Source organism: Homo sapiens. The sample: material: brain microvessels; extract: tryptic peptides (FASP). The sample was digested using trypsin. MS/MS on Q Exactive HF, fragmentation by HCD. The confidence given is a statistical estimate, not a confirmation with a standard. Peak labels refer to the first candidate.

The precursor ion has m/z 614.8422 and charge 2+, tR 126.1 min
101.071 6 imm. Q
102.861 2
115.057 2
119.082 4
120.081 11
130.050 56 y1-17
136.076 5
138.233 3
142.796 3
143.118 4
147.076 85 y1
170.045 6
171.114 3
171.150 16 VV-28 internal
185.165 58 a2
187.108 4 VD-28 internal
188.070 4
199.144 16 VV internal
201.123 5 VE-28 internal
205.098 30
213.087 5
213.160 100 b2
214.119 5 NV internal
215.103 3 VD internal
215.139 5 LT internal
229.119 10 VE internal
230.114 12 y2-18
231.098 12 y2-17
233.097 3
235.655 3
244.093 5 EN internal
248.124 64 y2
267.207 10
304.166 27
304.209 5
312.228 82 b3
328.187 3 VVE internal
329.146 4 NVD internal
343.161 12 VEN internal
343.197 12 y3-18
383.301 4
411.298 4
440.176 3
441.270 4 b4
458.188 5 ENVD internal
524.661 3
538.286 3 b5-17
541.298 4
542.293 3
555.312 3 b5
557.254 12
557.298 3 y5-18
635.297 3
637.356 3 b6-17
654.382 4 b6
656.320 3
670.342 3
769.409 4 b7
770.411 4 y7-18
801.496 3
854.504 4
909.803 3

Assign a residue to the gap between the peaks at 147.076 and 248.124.
Delta = 101.048; match: threonine (T) (residue mass 101.048).

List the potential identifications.
LVVENVDVLTQ
ID confidence: near certain

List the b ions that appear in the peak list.
b2, b3, b4, b5, b6 and b7.

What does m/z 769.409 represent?
What appears at m/z 769.409 is b7, namely the first 7 residues (LVVENVD), charge 1+.